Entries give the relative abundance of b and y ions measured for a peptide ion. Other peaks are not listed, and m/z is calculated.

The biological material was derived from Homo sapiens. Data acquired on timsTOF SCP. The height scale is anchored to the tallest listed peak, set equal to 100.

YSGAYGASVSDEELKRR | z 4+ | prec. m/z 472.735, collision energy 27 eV
286.703 34 y4 2+
308.124 27 b3
379.161 31 b4
415.746 23 y6 2+
473.259 20 y7 2+
516.775 100 y8 2+
542.225 18 b5
566.309 39 y9 2+
572.399 14 y4
599.246 20 b6
609.826 27 y10 2+
645.344 28 y11 2+
670.283 11 b7
673.855 24 y12 2+
701.442 13 y5
755.386 47 y13 2+
819.416 28 y15 2+
1032.543 18 y8

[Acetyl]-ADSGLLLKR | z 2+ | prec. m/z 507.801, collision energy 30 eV
229.082 27 b2
303.214 20 y2
316.114 35 b3
373.135 37 b4
416.298 50 y3
486.219 20 b5
529.382 100 y4
642.466 44 y5
699.488 44 y6
786.520 36 y7
901.547 4 y8

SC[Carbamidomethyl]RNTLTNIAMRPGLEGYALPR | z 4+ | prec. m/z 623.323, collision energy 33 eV
272.172 16 y2
310.134 16 b5 2+
310.182 10 y5 2+
366.677 13 b6 2+
385.256 19 y3
404.171 19 b3
417.200 35 b7 2+
456.293 51 y4
474.222 28 b8 2+
488.267 4 y9 2+
518.214 25 b4
530.764 11 b9 2+
536.793 17 y10 2+
614.844 23 y11 2+
619.262 17 b5
619.356 15 y5
676.378 28 y6
680.364 47 y12 2+
715.882 100 y13 2+
732.346 23 b6
772.424 23 y14 2+
805.420 12 y7
829.446 53 y15 2+
833.393 23 b7
879.970 12 y16 2+
907.954 9 b16 2+
918.504 2 y8
936.464 15 b17 2+
936.512 14 y17 2+
947.436 24 b8
975.526 10 y9
1060.520 5 b9
1072.579 2 y10
1359.720 2 y12

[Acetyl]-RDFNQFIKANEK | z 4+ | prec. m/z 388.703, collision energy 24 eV
195.603 40 y3 2+
390.198 72 y3
461.235 100 y4
482.238 82 b7 2+
489.274 66 y8 2+
546.285 49 b8 2+
546.296 34 y9 2+

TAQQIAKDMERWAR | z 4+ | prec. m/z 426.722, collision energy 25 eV
294.672 41 y4 2+
301.151 25 b3
359.193 36 y5 2+
424.713 100 y6 2+
432.235 33 y3
482.227 35 y7 2+
546.274 30 y8 2+
581.793 36 y9 2+
638.335 54 y10 2+
702.364 32 y11 2+

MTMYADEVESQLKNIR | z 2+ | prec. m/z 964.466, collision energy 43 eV
233.095 57 b2
364.136 55 b3
402.246 64 y3
527.199 76 b4
530.341 93 y4
598.236 20 b5
643.425 100 y5
713.263 78 b6
771.484 20 y6
842.306 41 b7
858.516 76 y7
941.374 80 b8
987.558 10 y8
1070.417 23 b9
1086.627 23 y9
1215.669 36 y10
1330.696 21 y11

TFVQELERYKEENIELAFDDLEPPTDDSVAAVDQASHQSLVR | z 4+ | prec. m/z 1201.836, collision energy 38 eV
348.192 46 b3
387.271 39 y3
413.730 94 y7 2+
502.264 82 b8 2+
513.278 50 y9 2+
602.362 100 y5
712.364 30 b11 2+
739.421 25 y6
776.886 51 b12 2+
833.907 51 b13 2+
841.926 28 y16 2+
998.490 48 y19 2+
1003.521 37 b8
1025.549 30 y9
1047.016 55 y20 2+
1047.031 59 b17 2+
1140.576 35 y10
1166.584 10 b9

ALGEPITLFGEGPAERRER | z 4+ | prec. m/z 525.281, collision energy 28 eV
242.150 47 b3
304.162 63 y2
457.252 100 y7 2+
468.245 33 b5
485.762 76 y8 2+
578.794 98 y10 2+
581.329 48 b6
652.329 98 y11 2+
708.871 87 y12 2+
759.395 60 y13 2+
795.461 92 b8
815.937 66 y14 2+
816.443 45 y6

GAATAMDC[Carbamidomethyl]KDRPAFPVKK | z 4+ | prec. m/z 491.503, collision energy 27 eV
275.208 81 y2
372.188 69 b5
374.276 69 y3
471.329 78 y4
503.228 51 b6
529.311 93 y9 2+
618.397 98 y5
673.374 80 y11 2+
730.888 100 y12 2+
796.408 40 y13 2+
831.926 86 y14 2+
844.898 73 b16 2+
882.450 58 y15 2+

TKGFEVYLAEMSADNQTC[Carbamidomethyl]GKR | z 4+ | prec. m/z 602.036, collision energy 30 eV
360.235 49 y3
432.211 53 y7 2+
434.240 42 b4
489.725 71 y8 2+
520.266 59 y4
525.243 98 y9 2+
563.282 63 b5
568.759 87 y10 2+
621.314 48 y5
634.280 51 y11 2+
662.351 54 b6
698.801 100 y12 2+
734.319 88 y13 2+
749.372 19 y6
790.861 47 y14 2+
825.414 44 b7
863.415 17 y7
938.498 8 b8
978.442 37 y8
1009.535 55 b9
1136.511 9 y10
1152.541 18 y20 2+